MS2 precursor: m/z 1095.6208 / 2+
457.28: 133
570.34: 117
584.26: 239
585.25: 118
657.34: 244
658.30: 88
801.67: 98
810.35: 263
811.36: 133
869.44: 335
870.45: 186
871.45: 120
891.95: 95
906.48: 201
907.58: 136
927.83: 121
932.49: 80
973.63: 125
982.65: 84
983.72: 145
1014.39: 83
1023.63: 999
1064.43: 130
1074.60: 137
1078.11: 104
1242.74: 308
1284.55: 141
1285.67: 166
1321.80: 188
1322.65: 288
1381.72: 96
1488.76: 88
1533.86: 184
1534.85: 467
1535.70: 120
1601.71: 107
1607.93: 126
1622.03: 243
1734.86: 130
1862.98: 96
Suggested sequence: [TMT6plex]-VQLSPDLLATLPEPASPGR (very likely, 90%)
Modifications: a TMT 6/10/11-plex tag on the N-terminus
Molecular formula: C95[13C]4H165N24[15N]O30
Error: +0.5 ppm
Intensity explained: 36%
Taxon: Homo sapiens
Neutral mass: 2189.227 Da
Order taken from the database: V1-Q2, P5-D6, L8-L11, P12-E13, P14-R19
Annotated peaks: 457.28 -> b2, 570.34 -> b3, 584.26 -> y6, 585.25 -> y6 isotope, 657.34 -> b4, 658.30 -> b4 isotope, 810.35 -> y8, 811.36 -> y8 isotope, 869.44 -> b6, 870.45 -> b6 isotope, 906.48 -> y9-NH3, 907.58 -> y9-NH3 isotope, 982.65 -> b7, 1321.80 -> y13, 1533.86 -> y15

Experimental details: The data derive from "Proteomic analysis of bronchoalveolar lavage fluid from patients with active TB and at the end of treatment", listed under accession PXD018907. Source species: Homo sapiens. The sample: material: bronchoalveolar lavage fluid supernatant; mixed groups: active TB pretreatment and end of treatment in one TMT set; extract: albumin and IgG depleted, C18 StageTip fractionated peptides; fraction: fraction 5. Cleaved with trypsin. Spectra from Orbitrap Fusion Lumos, fragmentation method CID. MS2 resolution: low (0.5 m/z tolerance).